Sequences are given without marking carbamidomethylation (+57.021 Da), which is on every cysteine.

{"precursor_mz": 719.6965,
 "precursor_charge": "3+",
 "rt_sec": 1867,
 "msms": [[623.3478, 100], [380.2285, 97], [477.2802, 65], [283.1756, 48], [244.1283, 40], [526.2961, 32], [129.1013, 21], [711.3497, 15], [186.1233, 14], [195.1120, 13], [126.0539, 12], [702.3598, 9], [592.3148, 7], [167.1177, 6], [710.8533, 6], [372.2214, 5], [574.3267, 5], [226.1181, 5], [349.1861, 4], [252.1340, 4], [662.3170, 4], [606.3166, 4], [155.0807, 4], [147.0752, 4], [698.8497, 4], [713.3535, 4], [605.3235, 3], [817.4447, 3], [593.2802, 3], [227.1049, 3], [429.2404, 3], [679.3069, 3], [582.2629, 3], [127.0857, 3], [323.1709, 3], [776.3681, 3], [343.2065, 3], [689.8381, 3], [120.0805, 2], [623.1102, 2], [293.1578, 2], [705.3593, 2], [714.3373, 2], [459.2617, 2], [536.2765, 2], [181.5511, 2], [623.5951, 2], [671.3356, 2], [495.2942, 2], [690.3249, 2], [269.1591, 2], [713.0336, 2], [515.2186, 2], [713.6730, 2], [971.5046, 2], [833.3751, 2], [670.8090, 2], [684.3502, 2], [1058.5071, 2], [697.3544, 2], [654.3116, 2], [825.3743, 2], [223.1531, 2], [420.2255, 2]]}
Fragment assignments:
147.0752	y1
226.1181	y2-H2O
227.1049	y2-NH3
244.1283	y2
252.1340	int GPP
283.1756	int PGK
323.1709	int PPQ
349.1861	int GPPP
372.2214	y3
380.2285	int PPGK
429.2404	y4
477.2802	int PPPGK
526.2961	y5
574.3267	int PPPPGK
582.2629	int PQGGNQ
606.3166	y6-NH3
623.3478	y6
662.3170	b7
711.3497	y14-NH3++
817.4447	y8
833.3751	b9
971.5046	y10
1058.5071	b11
Rank 1: QGPPPQGGNQPQGPPPPPGKPQ (high, 90%)
PTMs: none
Formula: C95H145N29O29
Monoisotopic mass: 2156.0763 Da
Mass error: -4.0 ppm
Explained intensity: 73%
Measured neutral mass: 2156.068 Da

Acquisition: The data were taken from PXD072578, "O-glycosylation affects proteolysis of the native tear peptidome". Taxonomy: Homo sapiens. Digestion protocol: none (no protease). MS instrument: Orbitrap Eclipse | fragmentation: HCD.